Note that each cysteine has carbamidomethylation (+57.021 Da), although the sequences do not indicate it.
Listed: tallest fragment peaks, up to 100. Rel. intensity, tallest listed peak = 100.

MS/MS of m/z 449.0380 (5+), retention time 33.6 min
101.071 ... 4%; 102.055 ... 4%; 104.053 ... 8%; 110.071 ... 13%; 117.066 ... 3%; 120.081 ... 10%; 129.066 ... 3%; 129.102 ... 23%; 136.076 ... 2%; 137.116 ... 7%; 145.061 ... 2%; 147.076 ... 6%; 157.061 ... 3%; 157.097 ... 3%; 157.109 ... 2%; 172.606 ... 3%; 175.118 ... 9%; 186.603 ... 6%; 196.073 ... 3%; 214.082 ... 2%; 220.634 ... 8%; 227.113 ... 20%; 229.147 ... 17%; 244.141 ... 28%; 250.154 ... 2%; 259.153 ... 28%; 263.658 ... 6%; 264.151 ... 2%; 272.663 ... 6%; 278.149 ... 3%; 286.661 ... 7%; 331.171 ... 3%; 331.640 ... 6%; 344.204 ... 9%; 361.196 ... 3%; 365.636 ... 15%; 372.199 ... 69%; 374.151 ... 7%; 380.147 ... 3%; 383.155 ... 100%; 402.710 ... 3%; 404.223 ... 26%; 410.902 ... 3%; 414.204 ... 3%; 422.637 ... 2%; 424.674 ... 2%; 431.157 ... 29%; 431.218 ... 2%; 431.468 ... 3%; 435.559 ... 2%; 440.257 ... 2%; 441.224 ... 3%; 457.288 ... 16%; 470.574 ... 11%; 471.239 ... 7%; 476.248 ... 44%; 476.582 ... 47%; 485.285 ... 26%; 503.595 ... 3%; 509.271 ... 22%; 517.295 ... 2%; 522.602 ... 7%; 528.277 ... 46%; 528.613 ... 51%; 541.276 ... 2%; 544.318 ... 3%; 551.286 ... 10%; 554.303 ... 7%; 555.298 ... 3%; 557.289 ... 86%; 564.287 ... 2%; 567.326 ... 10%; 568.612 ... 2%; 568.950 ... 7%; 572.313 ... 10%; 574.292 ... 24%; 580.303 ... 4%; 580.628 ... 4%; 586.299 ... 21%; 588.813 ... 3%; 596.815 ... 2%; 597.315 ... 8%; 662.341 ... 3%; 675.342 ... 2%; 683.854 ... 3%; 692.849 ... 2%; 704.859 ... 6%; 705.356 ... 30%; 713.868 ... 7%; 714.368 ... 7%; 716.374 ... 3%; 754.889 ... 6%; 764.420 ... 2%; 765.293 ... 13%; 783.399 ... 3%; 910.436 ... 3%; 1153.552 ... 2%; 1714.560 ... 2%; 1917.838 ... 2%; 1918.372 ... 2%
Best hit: SRQLSSGVSEIRHTADRWR (99%)
Molecular formula: C93H153N35O30; Error: +0.6 ppm; Explained intensity: 64%; Protein: Heat shock protein beta-1 (HSPB1, P04792); Position in protein: 78-96; Neutral mass: 2240.154 Da
Ion assignments: y14+++ = 557.289, b3+ = 372.199, y13+++ M+1 = 528.613, y11+++ M+1 = 476.582, y13+++ = 528.277, y11+++ = 476.248, y11-NH3++ = 705.356, b2+ = 244.141, y3++ = 259.153, y9+++ = 404.223, b4+ = 485.285, int(GV-CO) = 129.102, y12+++ = 509.271, y15+++ = 586.299, b2-NH3+ = 227.113, a4+ = 457.288, imm(H) = 110.071, b5+ = 572.313, y1+ = 175.118, a3+ = 344.204, y9-NH3++ = 597.315, b5++ = 286.661, b5-H2O+ = 554.303, y7++ = 471.239, y11++ M+1 = 714.368, y11++ = 713.868, b3++ = 186.603, y11-H2O++ = 704.859, y12-NH3++ = 754.889, imm(Q) = 101.071, imm(E) = 102.055, b7+ = 716.374, y2+ = 361.196, int(SG-CO) = 117.066, int(GV) = 157.097, y13-NH3++ = 783.399, y6++ = 402.710, a5+ = 544.318, b5-NH3++ = 278.149, y1-H2O+ = 157.109, int(SG) = 145.061, b11-NH3++ = 564.287, y3+ = 517.295

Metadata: Organism: Homo sapiens. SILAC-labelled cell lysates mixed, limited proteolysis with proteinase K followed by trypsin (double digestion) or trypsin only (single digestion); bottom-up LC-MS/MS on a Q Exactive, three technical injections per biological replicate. Recorded for this sample: strain: MCF-7; material: cell lysate; method: SILAC, Q Exactive; silac pair: MCF-7 vs MCF-7 control. Fragmentation = HCD.